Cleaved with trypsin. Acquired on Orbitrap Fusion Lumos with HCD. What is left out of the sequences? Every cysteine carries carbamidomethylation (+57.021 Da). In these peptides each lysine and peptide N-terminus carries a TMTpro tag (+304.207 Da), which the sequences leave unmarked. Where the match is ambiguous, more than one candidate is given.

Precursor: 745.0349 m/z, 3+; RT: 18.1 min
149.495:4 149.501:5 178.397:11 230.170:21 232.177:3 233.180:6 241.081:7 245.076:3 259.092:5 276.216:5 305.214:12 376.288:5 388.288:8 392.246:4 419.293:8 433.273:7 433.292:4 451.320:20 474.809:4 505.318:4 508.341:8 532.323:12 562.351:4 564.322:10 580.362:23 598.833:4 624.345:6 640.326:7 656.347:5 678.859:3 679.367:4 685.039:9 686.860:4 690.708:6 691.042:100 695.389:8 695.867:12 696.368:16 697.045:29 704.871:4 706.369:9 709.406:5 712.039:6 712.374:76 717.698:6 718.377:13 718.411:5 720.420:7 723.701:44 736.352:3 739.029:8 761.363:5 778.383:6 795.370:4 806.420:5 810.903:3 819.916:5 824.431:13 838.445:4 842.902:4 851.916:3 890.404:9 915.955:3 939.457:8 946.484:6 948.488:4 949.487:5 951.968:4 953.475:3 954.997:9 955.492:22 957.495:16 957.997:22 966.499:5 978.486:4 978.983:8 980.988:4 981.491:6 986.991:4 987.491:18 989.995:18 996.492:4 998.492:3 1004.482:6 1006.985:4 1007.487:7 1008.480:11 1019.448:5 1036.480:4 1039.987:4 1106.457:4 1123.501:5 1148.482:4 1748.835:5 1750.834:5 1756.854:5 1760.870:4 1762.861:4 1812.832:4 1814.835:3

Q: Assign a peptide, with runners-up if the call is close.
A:
  QKM[Oxidation]DS[Phospho]DEDEK (prob. 0.99)

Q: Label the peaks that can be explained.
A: {"intact tag": 305.214, "b1": 433.273, "b2++": 433.292, "y1": 451.320, "y2-H2O": 562.351, "b4++": 564.322, "y2": 580.362, "b5-H3PO4++": 598.833, "b6-H3PO4++": 656.347, "y3": 695.389, "p-H3PO4+++": 712.374, "p-CH4SO+++": 723.701, "p-H2O+++": 739.029, "b8-H3PO4++": 778.383, "y4-H2O": 806.420, "y4": 824.431, "b9-H3PO4++": 842.902, "y5": 939.457, "y6-H3PO4": 1008.480, "y6": 1106.457, "y7-H3PO4": 1123.501}

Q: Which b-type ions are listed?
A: b1, b2 and b4.

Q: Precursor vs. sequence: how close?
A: Against the calculated m/z of 745.0340, the error is +1.2 ppm.